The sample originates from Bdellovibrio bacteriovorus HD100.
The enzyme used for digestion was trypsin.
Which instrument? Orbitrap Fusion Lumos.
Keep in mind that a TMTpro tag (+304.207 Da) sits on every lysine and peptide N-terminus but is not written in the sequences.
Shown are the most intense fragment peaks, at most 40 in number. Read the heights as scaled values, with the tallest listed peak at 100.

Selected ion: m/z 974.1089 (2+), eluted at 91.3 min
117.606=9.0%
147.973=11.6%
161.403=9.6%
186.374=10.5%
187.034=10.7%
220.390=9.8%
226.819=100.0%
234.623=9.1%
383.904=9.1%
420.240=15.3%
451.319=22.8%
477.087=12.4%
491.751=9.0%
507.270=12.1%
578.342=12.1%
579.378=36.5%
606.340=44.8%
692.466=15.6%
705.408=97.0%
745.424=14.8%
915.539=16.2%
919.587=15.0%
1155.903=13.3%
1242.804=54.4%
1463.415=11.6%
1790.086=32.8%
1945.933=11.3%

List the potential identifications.
DSVVPLLNLIQK
Probability correct: 0.99

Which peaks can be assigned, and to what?
705.408: b4
1242.804: y8
606.340: b3
579.378: y2
451.319: y1
915.539: b6
692.466: y3
420.240: b1
919.587: y5
507.270: b2
578.342: a3

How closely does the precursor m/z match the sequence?
Taking 974.1103 as the calculated m/z, the error equals -1.5 ppm.

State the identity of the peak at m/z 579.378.
m/z 579.378: y2, the last 2 residues (QK), charge 1+.

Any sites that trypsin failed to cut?
None present.